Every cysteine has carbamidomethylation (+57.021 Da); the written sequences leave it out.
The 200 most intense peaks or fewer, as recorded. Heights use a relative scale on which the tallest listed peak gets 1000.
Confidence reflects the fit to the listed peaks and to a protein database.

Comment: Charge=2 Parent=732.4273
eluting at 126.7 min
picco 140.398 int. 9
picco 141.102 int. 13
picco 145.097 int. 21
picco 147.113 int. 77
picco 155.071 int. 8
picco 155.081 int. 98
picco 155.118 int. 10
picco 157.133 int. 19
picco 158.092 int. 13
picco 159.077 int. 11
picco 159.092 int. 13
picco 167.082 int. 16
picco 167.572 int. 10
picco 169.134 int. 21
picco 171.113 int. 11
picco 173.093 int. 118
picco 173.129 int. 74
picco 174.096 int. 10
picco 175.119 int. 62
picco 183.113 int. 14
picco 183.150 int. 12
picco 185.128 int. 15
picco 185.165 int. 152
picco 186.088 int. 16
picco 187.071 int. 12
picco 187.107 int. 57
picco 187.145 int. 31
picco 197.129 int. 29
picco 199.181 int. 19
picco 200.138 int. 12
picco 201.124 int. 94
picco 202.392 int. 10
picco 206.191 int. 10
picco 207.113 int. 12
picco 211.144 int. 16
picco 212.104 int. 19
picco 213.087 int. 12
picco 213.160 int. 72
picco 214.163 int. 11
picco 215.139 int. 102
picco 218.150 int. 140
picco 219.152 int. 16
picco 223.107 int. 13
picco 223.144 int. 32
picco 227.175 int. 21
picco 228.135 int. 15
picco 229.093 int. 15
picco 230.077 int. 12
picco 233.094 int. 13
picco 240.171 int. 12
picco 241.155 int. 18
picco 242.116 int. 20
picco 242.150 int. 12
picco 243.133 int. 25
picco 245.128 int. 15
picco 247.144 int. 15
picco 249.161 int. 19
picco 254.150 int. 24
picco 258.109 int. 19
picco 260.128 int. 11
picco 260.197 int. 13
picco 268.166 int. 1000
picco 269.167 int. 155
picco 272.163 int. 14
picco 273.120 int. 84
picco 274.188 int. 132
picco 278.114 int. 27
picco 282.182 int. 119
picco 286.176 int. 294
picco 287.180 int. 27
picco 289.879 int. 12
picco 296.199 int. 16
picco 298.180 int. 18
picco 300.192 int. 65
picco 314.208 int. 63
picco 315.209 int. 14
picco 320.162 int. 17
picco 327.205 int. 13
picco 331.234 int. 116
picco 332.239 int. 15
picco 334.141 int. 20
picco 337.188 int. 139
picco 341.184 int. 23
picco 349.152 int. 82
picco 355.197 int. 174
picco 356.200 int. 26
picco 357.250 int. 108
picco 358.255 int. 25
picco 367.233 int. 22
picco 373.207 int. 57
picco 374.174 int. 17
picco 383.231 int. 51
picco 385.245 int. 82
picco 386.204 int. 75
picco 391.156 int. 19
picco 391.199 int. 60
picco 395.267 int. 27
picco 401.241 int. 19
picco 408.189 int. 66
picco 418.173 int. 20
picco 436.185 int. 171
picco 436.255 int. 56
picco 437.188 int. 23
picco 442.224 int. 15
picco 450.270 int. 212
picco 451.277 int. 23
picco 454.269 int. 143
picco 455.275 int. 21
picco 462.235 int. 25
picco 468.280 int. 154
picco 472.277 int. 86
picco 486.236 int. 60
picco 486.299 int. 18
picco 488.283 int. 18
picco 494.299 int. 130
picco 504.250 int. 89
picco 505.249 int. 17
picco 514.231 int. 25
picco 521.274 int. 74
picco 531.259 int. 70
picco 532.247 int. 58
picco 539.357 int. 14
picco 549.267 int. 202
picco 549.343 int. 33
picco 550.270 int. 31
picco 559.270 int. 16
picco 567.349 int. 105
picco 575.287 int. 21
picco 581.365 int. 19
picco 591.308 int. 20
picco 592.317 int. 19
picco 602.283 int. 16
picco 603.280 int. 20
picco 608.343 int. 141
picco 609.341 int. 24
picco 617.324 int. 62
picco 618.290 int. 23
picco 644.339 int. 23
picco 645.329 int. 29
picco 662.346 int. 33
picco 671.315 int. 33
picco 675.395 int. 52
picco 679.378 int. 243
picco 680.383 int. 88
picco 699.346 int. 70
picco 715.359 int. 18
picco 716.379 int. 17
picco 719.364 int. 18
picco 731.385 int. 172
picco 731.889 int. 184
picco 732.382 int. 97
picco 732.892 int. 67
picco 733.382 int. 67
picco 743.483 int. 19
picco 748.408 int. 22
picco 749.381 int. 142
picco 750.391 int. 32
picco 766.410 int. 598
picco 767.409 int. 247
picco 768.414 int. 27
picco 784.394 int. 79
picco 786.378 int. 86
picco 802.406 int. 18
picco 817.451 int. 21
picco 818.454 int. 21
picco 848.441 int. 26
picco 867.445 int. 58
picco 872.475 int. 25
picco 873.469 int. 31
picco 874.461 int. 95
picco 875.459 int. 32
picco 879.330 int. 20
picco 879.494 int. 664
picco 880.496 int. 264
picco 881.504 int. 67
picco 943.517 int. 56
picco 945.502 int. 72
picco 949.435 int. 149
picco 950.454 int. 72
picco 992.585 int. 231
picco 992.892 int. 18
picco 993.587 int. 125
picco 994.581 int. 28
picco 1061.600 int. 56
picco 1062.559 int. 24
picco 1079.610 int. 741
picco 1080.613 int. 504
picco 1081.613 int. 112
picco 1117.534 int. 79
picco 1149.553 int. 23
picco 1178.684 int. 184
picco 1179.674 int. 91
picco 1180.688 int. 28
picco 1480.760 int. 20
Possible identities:
  ATLVSILSANYIAK, probability 0.99
Formula: C67H114N16O20; Precursor error: +0.4 ppm; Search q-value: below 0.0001; Source protein: Glycine dehydrogenase (decarboxylating) (gcvP, Q6MPZ6); Organism: Bdellovibrio bacteriovorus; Measured neutral mass: 1462.840 Da; Stretches of unproven order: A1-T2
Ion assignments: a2 = 145.097 | y1 = 147.113 | b2-H2O = 155.081 | internal-IA-CO = 157.133 | internal-AN-CO = 158.092 | internal-SA = 159.077 | b2 = 173.093 | b2 13C = 174.096 | internal-IA = 185.128 | internal-LV-CO = 185.165 | internal-AN = 186.088 | internal-VS = 187.107 | internal-TL-CO = 187.145 | internal-TL-H2O = 197.129 | internal-IL-CO = 199.181 | y2-H2O = 200.138 | y2-NH3 = 201.124 | internal-LV = 213.160 | internal-LV 13C = 214.163 | internal-TL = 215.139 | y2 = 218.150 | y2 13C = 219.152 | internal-IL = 227.175 | internal-LSA-H2O = 254.150 | b3-H2O = 268.166 | b3-H2O 13C = 269.167 | internal-LSA = 272.163 | internal-SAN = 273.120 | internal-NY = 278.114 | internal-LVS-H2O = 282.182 | b3 = 286.176 | b3 13C = 287.180 | internal-LVS = 300.192 | y3-NH3 = 314.208 | y3-NH3 13C = 315.209 | y3 = 331.234 | y3 13C = 332.239 | internal-ANY = 349.152 | a4 = 357.250 | a4 13C = 358.255 | b4-H2O = 367.233 | b4 = 385.245 | internal-LSAN = 386.204 | internal-NYI = 391.199 | internal-TLVS = 401.241 | internal-SANY = 436.185 | internal-SANY 13C = 437.188 | b5-H2O = 454.269 | b5-H2O 13C = 455.275 | internal-ANYI = 462.235 | b5 = 472.277 | y9-NH3++ = 488.283 | y4 = 494.299 | b6-H2O = 567.349 | y5 = 608.343 | y5 13C = 609.341 | y6-NH3 = 662.346 | y6 = 679.378 | y6 13C = 680.383 | y7-NH3 = 749.381 | y7 = 766.410 | y7 13C = 767.409 | y7 13C2 = 768.414 | y8 = 879.494 | y8 13C = 880.496 | y8 13C2 = 881.504 | y9 = 992.585 | y9 13C = 993.587 | y10-H2O = 1061.600 | y10 = 1079.610 | y10 13C = 1080.613 | y10 13C2 = 1081.613 | y11 = 1178.684

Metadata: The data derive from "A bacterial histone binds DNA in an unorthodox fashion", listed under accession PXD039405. Experimental condition: organism: Bdellovibrio bacteriovorus; material: cells; extract: whole cell extract; method: Q Exactive, HCD, 120 min gradient. Digestion protease: trypsin. MS/MS fragmentation: HCD.